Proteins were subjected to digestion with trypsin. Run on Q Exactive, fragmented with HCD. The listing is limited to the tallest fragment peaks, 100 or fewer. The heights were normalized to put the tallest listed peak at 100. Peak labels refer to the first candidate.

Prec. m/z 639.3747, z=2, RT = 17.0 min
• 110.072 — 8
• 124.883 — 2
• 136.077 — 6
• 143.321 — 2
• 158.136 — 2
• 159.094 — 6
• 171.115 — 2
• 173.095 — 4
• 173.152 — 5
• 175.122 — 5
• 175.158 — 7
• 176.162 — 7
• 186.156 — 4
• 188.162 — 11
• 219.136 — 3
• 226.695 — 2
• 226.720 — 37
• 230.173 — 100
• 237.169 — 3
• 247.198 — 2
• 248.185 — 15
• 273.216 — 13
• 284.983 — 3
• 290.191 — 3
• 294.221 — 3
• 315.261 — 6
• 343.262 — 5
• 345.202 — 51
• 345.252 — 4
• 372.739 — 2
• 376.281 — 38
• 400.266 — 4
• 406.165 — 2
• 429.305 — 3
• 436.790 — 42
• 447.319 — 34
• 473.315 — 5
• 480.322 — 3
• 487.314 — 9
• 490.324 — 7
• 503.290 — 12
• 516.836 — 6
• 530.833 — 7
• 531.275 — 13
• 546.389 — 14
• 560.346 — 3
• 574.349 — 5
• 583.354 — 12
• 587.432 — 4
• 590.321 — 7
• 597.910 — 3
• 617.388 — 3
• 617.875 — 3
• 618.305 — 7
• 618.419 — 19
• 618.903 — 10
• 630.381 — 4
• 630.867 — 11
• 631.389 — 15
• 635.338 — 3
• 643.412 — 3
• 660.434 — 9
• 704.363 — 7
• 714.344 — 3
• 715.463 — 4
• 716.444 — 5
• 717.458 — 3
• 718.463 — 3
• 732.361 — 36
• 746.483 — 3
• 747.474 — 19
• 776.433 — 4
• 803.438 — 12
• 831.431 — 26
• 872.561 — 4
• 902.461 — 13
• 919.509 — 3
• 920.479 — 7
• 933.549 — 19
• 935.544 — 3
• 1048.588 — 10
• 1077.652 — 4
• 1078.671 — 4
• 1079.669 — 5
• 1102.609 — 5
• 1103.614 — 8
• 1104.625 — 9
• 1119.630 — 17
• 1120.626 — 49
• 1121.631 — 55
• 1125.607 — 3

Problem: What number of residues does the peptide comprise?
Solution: Residue count: 7.

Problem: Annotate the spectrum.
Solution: y1 at 376.281; y2 at 447.319; y3 at 546.389; y4 at 660.434; y5 at 747.474; y6 at 933.549; b1 at 345.202; b4 at 732.361; b5 at 831.431; b6 at 902.461; y2-H2O at 429.305; y4-NH3 at 643.412; b4-H2O at 714.344; a2 at 503.290; a3 at 590.321; a4 at 704.363; a5 at 803.438; p-NH3++ at 630.867; imm. W at 159.094; cleaved tag at 230.173

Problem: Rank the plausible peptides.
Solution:
1. (tmt)-DWSNVAK(tmt)	0.99

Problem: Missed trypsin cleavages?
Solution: Zero missed sites.

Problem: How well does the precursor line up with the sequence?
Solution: Calculated m/z 639.3663 implies an error of +13.1 ppm.

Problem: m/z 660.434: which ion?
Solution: The m/z 660.434 peak is y4, meaning the last 4 residues (NVAK), charge 1+.

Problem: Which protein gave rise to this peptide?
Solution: Transmembrane emp24 domain-containing protein p24delta7 (At1g14010, Q8GYG1), residues 128 to 134.